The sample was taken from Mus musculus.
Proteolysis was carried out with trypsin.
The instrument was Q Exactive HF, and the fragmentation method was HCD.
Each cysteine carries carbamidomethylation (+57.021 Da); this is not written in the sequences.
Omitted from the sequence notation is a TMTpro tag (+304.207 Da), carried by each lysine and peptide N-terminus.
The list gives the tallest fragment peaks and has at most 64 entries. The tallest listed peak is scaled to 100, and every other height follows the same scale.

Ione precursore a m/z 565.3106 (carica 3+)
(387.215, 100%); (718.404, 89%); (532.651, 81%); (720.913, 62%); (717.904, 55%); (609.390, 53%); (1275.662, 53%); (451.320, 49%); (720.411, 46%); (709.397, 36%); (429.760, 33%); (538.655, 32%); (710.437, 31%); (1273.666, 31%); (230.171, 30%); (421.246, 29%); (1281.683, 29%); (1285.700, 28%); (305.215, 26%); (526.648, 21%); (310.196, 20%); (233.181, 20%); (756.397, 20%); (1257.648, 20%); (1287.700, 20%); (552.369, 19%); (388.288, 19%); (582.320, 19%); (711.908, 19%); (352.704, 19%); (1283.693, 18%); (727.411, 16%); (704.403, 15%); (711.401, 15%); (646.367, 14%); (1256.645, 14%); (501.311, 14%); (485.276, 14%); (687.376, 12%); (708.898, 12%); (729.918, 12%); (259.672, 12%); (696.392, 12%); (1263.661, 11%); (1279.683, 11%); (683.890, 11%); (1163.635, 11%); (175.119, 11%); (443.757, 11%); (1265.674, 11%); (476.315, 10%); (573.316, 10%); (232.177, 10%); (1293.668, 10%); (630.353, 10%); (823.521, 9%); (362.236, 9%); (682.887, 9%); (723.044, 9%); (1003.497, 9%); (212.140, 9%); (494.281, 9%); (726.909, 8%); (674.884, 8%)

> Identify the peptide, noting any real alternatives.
{"GREGS[Phospho]LTGTK": "firm"}

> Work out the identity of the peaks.
m/z 259.672: b2²⁺
m/z 305.215: cleaved tag
m/z 352.704: b4²⁺
m/z 362.236: b1
m/z 387.215: b5-H3PO4²⁺
m/z 443.757: b6-H3PO4²⁺
m/z 451.320: y1
m/z 494.281: b7-H3PO4²⁺
m/z 501.311: b2-NH3
m/z 532.651: precursor-H3PO4³⁺
m/z 552.369: y2
m/z 573.316: b9-H3PO4²⁺
m/z 609.390: y3
m/z 630.353: b3-NH3
m/z 687.376: b4-NH3
m/z 704.403: b4
m/z 710.437: y4
m/z 823.521: y5

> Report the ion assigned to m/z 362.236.
m/z 362.236 is due to b1, that is, the first residue (G), charge 1+.

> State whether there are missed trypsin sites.
1 skipped, after R2.

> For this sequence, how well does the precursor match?
The error is +2.5 ppm relative to the theoretical m/z of 565.3092.

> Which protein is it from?
Brefeldin A-inhibited guanine nucleotide-exchange protein 1 (Arfgef1, G3X9K3), residues 1072 to 1081.